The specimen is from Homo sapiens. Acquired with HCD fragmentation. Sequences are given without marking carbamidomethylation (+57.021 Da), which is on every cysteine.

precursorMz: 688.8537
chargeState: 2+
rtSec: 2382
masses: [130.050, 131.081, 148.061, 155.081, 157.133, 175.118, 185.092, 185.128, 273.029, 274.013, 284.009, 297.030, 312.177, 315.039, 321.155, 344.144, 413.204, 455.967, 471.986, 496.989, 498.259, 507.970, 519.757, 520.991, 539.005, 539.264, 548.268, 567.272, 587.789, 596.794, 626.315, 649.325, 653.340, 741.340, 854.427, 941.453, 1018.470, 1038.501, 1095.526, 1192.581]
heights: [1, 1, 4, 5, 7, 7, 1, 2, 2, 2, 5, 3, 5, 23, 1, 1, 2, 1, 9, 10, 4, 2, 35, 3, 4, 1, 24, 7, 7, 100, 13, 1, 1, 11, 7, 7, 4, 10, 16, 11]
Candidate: ALPGPSLDQWHR
Assignment confidence: confident, 99%
Other contenders: nothing close
Modified residues: none
Chemical formula: C62H93N19O17
Calculated monoisotopic mass: 1375.6997 Da
Mass error: -5.0 ppm
Share of listed intensity explained: 78%
Source protein: ADP-ribosylation factor-like protein 6-interacting protein 4 (ARL6IP4, Q66PJ3)
Position in protein: 136-147
Protein's organism: Homo sapiens
Measured neutral mass: 1375.693 Da
Stretches of unproven order: none
Explained peaks:
155.081,PG internal
157.133,a2
175.118,y1
185.092,PS internal
185.128,b2
312.177,y2
413.204,PSLD internal
498.259,y3
519.757,y8++
539.264,y9-H2O++
548.268,y9++
567.272,PGPSLD internal
587.789,y10-H2O++
596.794,y10++
626.315,y4
653.340,y11++
741.340,y5
854.427,y6
941.453,y7
1038.501,y8
1095.526,y9
1192.581,y10